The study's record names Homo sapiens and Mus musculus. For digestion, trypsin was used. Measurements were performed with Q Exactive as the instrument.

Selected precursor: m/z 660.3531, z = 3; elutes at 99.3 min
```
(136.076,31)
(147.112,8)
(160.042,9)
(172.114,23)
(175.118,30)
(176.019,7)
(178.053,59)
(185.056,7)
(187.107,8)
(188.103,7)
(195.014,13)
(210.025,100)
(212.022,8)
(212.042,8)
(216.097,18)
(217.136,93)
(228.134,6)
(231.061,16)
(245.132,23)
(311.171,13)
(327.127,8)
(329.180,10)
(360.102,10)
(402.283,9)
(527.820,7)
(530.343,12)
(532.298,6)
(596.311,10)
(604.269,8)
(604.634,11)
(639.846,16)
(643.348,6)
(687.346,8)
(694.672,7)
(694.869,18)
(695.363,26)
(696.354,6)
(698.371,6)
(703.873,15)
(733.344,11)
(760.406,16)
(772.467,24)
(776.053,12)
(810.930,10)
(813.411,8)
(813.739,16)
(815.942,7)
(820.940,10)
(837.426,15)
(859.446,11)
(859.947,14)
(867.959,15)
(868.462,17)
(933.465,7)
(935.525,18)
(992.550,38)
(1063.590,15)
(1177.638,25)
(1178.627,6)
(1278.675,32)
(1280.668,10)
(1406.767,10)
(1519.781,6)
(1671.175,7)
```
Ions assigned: 175.118 = y1 +R; 402.283 = y3 +VK; 530.343 = y4 +Q; 772.467 = y6 +LE; 935.525 = y7 +Y; 992.550 = y8 +G; 1063.590 = y9 +A; 532.298 = y9++; 1177.638 = y10 +N; 1278.675 = y11 +T; 639.846 = y11++; 703.873 = y12++ +Q; 760.406 = y13++ +L; 810.930 = y14++ +T; 867.959 = y15++ +N; 245.132 = b2 +ML; 694.869 = y12-H2O++; 695.363 = y12-NH3++; 859.446 = y15-NH3++; 217.136 = a2; 188.103 = internal-NT-CO; 216.097 = internal-NT; 228.134 = internal-LN; 311.171 = internal-LNT-H2O; 329.180 = internal-LNT; 136.076 = Imm-Y; 859.947 = y15-NH3++ 13C; 868.462 = y15++ 13C
Candidates, best first:
1. MLNTLQTNAGYLEQVKR (0.99)
PTMs: none | Calculated mass: 1978.0306 Da | Precursor error: +3.5 ppm | Matched intensity: 54% | Protein: Folylpolyglutamate synthase, mitochondrial (FPGS, Q05932) | Order taken from the database: M1-L2, L12-E13, V15-K16